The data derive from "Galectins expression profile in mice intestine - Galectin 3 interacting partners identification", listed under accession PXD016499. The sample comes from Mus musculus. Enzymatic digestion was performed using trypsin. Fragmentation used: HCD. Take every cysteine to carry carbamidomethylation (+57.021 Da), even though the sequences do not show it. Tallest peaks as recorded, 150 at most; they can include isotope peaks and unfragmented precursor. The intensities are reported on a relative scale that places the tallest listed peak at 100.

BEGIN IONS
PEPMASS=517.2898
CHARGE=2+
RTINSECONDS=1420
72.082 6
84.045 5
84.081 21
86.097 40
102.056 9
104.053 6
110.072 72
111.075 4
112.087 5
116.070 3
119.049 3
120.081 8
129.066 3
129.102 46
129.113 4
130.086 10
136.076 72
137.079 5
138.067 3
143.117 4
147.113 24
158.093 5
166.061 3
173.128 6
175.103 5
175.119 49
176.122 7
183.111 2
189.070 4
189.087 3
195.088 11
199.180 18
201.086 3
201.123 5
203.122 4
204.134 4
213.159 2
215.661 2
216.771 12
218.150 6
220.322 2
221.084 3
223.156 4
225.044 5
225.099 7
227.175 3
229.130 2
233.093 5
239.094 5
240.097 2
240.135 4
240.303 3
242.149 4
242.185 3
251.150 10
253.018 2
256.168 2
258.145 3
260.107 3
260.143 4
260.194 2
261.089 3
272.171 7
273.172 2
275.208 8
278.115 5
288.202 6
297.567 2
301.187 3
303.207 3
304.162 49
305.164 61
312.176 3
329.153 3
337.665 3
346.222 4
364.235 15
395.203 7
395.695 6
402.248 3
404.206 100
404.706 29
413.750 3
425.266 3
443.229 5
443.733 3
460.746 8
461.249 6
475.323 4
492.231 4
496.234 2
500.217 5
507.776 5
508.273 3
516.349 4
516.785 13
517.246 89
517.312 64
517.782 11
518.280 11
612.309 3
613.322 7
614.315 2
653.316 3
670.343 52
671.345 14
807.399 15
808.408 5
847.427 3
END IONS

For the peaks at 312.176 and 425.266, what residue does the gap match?
Difference 113.090, in line with leucine or isoleucine (L/I) (residue mass 113.084).

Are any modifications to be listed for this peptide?
No, none.

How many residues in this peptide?
9 residues long.

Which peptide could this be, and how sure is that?
ILHGGMIHR (99%)

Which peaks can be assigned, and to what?
86.097 is immonium L/I, 104.053 is immonium M, 110.072 is immonium H, 111.075 is immonium H 13C, 112.087 is immonium R-NH3, 129.113 is immonium R, 158.093 is y1-NH3, 175.119 is y1, 176.122 is y1 13C, 189.070 is int. GM, 195.088 is int. HG, 199.180 is a2, 223.156 is int. LH-CO, 227.175 is b2, 251.150 is int. LH, 305.164 is b6++, 312.176 is y2, 346.222 is b3-H2O, 364.235 is b3, 395.695 is y7-NH3++, 404.206 is y7++, 404.706 is y7++ 13C, 425.266 is y3, 460.746 is y8++, 461.249 is y8++ 13C, 613.322 is y5, 653.316 is y6-NH3, 670.343 is y6, 671.345 is y6 13C, 807.399 is y7, 808.408 is y7 13C

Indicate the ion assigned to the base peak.
For m/z 404.206, the assignment is y7++: the last 7 residues (HGGMIHR), charge 2+.

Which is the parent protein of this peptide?
55 kDa erythrocyte membrane protein (Mpp1, P70290), residues 99 to 107.

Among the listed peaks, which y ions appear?
y1, y2, y3, y5, y6, y7 and y8.